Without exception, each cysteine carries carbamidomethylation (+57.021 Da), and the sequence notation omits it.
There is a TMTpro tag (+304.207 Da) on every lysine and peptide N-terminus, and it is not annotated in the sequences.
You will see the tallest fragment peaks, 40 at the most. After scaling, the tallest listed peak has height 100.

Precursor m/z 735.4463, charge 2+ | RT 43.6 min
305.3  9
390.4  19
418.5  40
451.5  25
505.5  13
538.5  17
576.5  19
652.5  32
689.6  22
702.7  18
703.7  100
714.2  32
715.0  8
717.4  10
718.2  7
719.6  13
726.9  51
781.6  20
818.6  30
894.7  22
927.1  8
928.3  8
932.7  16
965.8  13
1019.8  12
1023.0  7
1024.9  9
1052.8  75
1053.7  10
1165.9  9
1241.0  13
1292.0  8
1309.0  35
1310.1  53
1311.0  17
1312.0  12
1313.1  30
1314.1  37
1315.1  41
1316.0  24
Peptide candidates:
* ISALENSK - very strong, 99%
Molecular formula: C52[13C]14H114N12[15N]4O20; Theoretical neutral mass: 1468.8746 Da; Mass error: +2.3 ppm; Share of listed intensity explained: 46%; Bond coverage: 7 of 7; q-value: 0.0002; Protein's organism: Homo sapiens
Assignments: 390.4 a1, 418.5 b1, 451.5 y1, 505.5 b2, 538.5 y2, 576.5 b3, 652.5 y3, 689.6 b4, 726.9 p-H2O++, 781.6 y4, 818.6 b5, 894.7 y5, 932.7 b6, 965.8 y6, 1019.8 b7, 1052.8 y7, 1053.7 y7 M+1

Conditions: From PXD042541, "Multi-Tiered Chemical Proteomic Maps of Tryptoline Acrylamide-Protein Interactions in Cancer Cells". The sample was prepared from Homo sapiens. The sample: strain: Ramos; material: cells. Proteins were digested with trypsin. Tandem mass spectra were obtained by CID. Fragment m/z values are accurate only to about 0.5.